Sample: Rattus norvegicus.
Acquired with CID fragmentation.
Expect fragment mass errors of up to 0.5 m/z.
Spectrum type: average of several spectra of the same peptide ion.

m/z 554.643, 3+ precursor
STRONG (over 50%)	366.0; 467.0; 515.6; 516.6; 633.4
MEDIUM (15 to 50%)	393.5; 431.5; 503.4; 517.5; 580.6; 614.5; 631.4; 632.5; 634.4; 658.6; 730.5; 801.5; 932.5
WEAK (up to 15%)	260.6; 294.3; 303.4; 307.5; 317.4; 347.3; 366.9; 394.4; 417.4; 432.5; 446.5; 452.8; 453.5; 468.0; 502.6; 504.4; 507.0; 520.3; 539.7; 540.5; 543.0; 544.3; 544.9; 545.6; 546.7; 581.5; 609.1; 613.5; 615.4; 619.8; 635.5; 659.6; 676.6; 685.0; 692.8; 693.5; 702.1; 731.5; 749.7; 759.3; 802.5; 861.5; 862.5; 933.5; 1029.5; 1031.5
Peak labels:
347.3  y3 +SLK
503.4  y5 +GV
631.4  y6 +Q
730.5  y7 +V
801.5  y8 +A
515.6  y10^2 +PM
685.0  y13^2 +PEL
294.3  b2 +HR
520.3  b4 +PE
633.4  b5 +L
317.4  b5^2
861.5  b7 +PM
431.5  b7^2
1031.5  b9 +AV
516.6  b9^2
580.6  b10^2 +Q
609.1  b11^2 +G
658.6  b12^2 +V
702.1  b13^2 +S
613.5  y6-H2O
749.7  b14-H2O^2
366.0  y7^2 or b6^2
467.0  y9^2 or b8^2
932.5  b8 or y9
504.4  y5+i
632.5  y6+i
634.4  b5+i
731.5  y7+i
802.5  y8+i
862.5  b7+i
Possible sequences:
- HRPELPMAVQGVSLK | 99%
Mods: none; Chemical formula: C73H124N22O20S; From protein: ATP-binding cassette sub-family C member 6 (Abcc6, O88269); Organism: Rattus norvegicus